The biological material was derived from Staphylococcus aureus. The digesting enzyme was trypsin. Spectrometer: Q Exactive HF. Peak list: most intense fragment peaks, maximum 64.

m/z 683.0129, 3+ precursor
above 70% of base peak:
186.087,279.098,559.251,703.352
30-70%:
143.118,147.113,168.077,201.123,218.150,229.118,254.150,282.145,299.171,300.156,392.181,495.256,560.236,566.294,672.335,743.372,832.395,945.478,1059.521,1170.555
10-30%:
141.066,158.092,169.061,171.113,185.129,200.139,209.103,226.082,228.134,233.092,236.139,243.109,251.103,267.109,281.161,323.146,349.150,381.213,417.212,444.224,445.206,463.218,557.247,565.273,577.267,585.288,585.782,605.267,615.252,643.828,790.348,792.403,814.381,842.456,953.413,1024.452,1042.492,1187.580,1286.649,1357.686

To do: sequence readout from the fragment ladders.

From precursor m/z 683.0129 and charge 3+, the neutral mass comes to 2046.017 Da.

y-ion series, C-terminus onward, starting at 19.018 (water plus a proton):
y1 147.113: +128.095 = K
y2 218.150: +71.037 = A
y3 381.213: +163.063 = Y
y4 495.256: +114.043 = N
y5 566.294: +71.038 = A
y6 703.352: +137.058 = H
y7 832.395: +129.043 = E
y8 945.478: +113.083 = L/I
y9 1059.521: +114.043 = N
y10 1187.580: +128.059 = Q
y11 1286.649: +99.069 = V
y12 1357.686: +71.037 = A
Last y ion to MH+: 689.34 = a gap of unknown composition

Stepping through the b ions from the N-terminus, beginning from a proton (1.007):
b2 186.087: +185.080 = a gap consistent with A + N, or G + Q
b3 299.171: +113.084 = L/I
b5 577.267: +278.096 = a gap consistent with D + Y, or F + M

From b 577.267, y 1357.686 and the neutral mass: 113.08 = L/I

Result: [185.080]L[278.096]LAVQNLEHANYAK, incomplete where a mass is shown. Leu and Ile weigh the same, so both are written L.

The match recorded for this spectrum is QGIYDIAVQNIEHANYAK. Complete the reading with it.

185.080: QG, 185.080 by calculation
278.096: YD, 278.090 by calculation
Total: 2046.017 Da calculated, 2046.017 Da from the precursor.

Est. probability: 0.99
Peak annotations:
y1	147.113
y2	218.150
y3	381.213
y4	495.256
y5	566.294
y6	703.352
y7	832.395
y8	945.478
y9	1059.521
y10	1187.580
y11	1286.649
y11²⁺	643.828
y12	1357.686
b2	186.087
b3	299.171
b5	577.267
y2-H2O	200.139
y2-NH3	201.123
y7-H2O	814.381
y9-NH3	1042.492
y10-NH3	1170.555
y10-H2O²⁺	585.288
y10-NH3²⁺	585.782
b2-H2O	168.077
b2-NH3	169.061
b3-H2O	281.161
b3-NH3	282.145
b4-H2O	444.224
b4-NH3	445.206
b5-H2O	559.251
b5-NH3	560.236
b6-H2O	672.335
b7-H2O	743.372
a2	158.092
GI-CO internal	143.118
GI internal	171.113
IA internal	185.129
HA internal	209.103
VQ internal	228.134
DI internal	229.118
QN internal	243.109
YD-CO internal	251.103
EH internal	267.109
YD internal	279.098
DIA internal	300.156
HAN internal	323.146
ANY internal	349.150
IYD internal	392.181
YDIA internal	463.218